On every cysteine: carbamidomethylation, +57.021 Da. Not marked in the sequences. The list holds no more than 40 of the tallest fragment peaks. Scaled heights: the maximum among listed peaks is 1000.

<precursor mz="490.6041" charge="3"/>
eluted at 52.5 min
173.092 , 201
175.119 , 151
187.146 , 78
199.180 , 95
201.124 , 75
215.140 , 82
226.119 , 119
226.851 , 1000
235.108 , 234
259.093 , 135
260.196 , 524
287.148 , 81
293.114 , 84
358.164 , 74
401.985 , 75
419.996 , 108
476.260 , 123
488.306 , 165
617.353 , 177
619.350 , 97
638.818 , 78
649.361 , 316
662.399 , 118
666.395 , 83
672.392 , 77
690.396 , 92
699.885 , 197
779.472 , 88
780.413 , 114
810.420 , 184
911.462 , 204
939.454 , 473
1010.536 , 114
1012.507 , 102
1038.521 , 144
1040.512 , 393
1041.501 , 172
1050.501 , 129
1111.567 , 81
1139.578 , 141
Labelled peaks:
  173.092 b2
  260.196 y2
  358.164 internal-EEV
  476.260 b4
  488.306 y4
  617.353 y5
  649.361 y10^2
  662.399 a6
  672.392 b6-18
  690.396 b6
  699.885 y11^2
  780.413 y6
Peptide matches:
* ATFRLTYEEVLK (99%)
Formula: C68H108N16O20; Bond coverage: 7 of 11; Protein's organism: Equus caballus

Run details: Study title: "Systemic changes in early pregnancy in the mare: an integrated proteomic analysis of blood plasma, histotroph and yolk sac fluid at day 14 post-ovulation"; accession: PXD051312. organism=Equus caballus. Plasma lysed in Na2CO3 with inhibitors, sonicated, urea/thiourea denatured, reduced (DTT), alkylated (iodoacetamide), Lys-C/trypsin digested, lipids precipitated with formic acid, desalted; processed in batches of 12; LC-MS/MS on Orbitrap (Exactive Plus / Exploris 480). Experimental condition: health: non-pregnant; time: day 14 post-ovulation. Protease: trypsin. Tandem mass spectra were obtained by HCD.